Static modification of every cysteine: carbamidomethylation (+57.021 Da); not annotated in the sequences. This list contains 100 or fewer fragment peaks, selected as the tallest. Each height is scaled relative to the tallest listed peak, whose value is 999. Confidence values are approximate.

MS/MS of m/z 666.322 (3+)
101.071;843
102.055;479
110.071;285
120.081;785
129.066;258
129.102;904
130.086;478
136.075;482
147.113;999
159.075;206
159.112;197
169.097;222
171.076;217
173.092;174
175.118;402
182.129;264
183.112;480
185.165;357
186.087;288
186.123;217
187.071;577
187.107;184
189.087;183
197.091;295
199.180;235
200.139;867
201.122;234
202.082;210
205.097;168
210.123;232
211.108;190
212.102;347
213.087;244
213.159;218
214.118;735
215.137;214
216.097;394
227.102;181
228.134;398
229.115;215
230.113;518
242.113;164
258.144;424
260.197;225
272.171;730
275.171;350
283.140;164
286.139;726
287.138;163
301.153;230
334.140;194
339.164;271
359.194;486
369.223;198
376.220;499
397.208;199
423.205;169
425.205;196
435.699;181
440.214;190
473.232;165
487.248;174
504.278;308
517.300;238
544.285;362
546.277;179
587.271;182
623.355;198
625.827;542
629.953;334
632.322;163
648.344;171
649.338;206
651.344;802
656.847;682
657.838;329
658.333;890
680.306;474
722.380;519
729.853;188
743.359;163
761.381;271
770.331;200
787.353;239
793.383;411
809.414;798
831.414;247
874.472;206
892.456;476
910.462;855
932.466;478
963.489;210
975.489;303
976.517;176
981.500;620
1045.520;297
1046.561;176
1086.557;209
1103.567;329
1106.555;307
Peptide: VNSTANAETQATSAFQTQK
ID confidence: confident
Chemical formula: C82H133N25O33 | Intensity explained: 39% | Backbone bonds with an ion: 14 of 18 | Order taken from the database: V1-N2, T4-A5, A7-E8, T9-Q10
Peak identities:
  101.071 Imm-Q
  102.055 Imm-E
  120.081 Imm-F
  129.102 y1-H2O
  130.086 y1-NH3
  147.113 y1
  186.123 a2
  197.091 b2-NH3
  214.118 b2
  258.144 y2-NH3
  275.171 y2
  283.140 b3-H2O
  301.153 b3
  359.194 y3-NH3
  376.220 y3
  473.232 b5
  487.248 y4-NH3
  504.278 y4
  546.277 y10-H2O 2+
  587.271 b6
  651.344 y5
  722.380 y6
  770.331 b8-NH3
  787.353 b8
  809.414 y7
  892.456 y8-H2O
  910.462 y8
  963.489 y9-H2O
  981.500 y9

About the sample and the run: Derived from Homo sapiens. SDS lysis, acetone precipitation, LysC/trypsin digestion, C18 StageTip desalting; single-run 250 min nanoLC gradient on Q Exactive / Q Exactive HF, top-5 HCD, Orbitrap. enzyme=trypsin. The spectra were recorded with HCD fragmentation.